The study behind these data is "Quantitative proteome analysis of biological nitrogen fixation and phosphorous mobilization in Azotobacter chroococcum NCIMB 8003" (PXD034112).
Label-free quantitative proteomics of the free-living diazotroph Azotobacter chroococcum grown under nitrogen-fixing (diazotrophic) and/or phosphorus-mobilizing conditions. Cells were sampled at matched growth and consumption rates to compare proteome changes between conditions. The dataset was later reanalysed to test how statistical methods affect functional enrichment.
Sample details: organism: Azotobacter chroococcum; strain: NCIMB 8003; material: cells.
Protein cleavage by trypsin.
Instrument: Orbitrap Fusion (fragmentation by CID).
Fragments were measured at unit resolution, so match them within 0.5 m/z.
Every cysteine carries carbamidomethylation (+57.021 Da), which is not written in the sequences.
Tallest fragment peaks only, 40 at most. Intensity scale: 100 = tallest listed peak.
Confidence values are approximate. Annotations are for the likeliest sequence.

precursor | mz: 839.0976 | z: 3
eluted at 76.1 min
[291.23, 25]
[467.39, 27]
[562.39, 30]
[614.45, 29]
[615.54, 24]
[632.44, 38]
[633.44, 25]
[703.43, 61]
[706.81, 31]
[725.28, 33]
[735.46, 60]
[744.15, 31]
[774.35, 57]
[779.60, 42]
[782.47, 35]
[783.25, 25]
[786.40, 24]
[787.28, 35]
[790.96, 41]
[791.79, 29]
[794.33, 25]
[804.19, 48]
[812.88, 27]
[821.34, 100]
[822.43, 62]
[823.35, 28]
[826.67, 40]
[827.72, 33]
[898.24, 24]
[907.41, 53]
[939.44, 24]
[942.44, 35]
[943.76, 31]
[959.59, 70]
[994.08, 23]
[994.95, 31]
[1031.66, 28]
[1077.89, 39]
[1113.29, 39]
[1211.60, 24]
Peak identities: y3 291.23, y7-H2O 614.45, y7 632.44, y8 703.43, y9 774.35, y18 2+ 779.60, b20-H2O 2+ 898.24, b20 2+ 907.41, b21 2+ 942.44, y22 2+ 943.76, y11 959.59, y23 2+ 994.08, b24 2+ 1077.89, b25 2+ 1113.29, b13-H2O 1211.60
Assignment: QASEITASGIEAAANAAGQAAAQAASGK
Probability: 0.90
Competing matches: none
Modified residues: none; Formula: C102H171N33O41; Precursor error: +15.9 ppm; Share of listed intensity explained: 40%; Observed mass: 2514.271 Da; Order not shown by the fragments: Q1-I5, A7-I10, E11-A17, G18-Q19, A22-A24, S26-K28